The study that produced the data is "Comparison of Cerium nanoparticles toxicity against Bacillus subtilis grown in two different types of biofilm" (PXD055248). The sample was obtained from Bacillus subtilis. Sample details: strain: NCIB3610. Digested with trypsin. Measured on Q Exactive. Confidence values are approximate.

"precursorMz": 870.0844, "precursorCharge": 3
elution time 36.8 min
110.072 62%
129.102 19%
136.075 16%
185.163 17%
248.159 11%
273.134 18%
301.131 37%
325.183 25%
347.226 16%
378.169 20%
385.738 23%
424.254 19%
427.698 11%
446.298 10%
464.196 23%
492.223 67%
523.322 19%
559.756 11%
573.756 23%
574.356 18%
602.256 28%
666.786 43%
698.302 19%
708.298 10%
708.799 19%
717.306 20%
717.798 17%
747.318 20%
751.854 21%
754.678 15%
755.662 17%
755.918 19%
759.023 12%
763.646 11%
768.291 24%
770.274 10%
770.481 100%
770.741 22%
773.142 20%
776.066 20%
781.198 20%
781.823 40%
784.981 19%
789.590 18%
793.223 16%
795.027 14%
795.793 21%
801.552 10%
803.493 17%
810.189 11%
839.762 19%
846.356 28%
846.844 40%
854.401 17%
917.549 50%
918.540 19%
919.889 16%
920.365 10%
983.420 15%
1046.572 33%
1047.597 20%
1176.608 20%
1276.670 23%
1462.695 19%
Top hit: HYYPHGVEYGETEEFPVQVVTK (99%)
Molecular formula: C121H170N28O37
Monoisotopic mass: 2607.2282 Da
Precursor mass error: +1.2 ppm
Bonds covered: 17 of 21
Neutral mass: 2607.231 Da
Assignments:
110.072 imm H
129.102 y1-H2O
136.075 imm Y
248.159 y2
273.134 a2
301.131 b2
347.226 y3
378.169 b6^2
385.738 y7^2
424.254 int(PVQV)
427.698 b7^2
446.298 y4
464.196 b3
492.223 b8^2
523.322 int(PVQVV)
573.756 b9^2
574.356 y5
602.256 b10^2
666.786 b11^2
698.302 b5
708.298 b12-H2O^2
717.306 b12^2
770.481 y7
781.823 b13^2
846.356 b14^2
854.401 b7
917.549 y8
919.889 b15^2
983.420 b8
1046.572 y9
1276.670 y11